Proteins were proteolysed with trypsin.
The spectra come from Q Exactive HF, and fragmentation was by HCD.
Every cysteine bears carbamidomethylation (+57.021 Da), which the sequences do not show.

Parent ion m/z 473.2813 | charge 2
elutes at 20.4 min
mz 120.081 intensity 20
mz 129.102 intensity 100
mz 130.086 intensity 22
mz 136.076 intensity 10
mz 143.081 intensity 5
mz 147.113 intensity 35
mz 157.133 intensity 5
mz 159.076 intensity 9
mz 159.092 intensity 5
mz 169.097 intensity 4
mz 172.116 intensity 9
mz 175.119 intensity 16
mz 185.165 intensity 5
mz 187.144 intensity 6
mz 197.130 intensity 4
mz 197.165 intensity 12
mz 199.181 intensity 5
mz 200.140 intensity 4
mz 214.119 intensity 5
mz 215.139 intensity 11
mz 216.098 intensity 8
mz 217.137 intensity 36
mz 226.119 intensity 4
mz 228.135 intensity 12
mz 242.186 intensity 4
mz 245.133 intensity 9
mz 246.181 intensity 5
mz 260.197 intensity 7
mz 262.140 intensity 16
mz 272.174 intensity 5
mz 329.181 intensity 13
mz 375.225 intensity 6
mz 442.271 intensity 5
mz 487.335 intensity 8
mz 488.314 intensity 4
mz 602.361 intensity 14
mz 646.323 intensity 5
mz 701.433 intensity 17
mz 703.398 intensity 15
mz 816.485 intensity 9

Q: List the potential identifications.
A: MLVDAIKR, probability 0.95

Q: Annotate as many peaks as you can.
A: {"a(2)": 217.137, "y(6)": 701.433, "y(1)": 175.119, "y(5)": 602.361, "b(2)": 245.133, "y(4)": 487.335}

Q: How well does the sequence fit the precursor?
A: Theoretical m/z 473.2811; mass error +0.3 ppm.

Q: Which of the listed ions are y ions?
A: y1, y4, y5 and y6.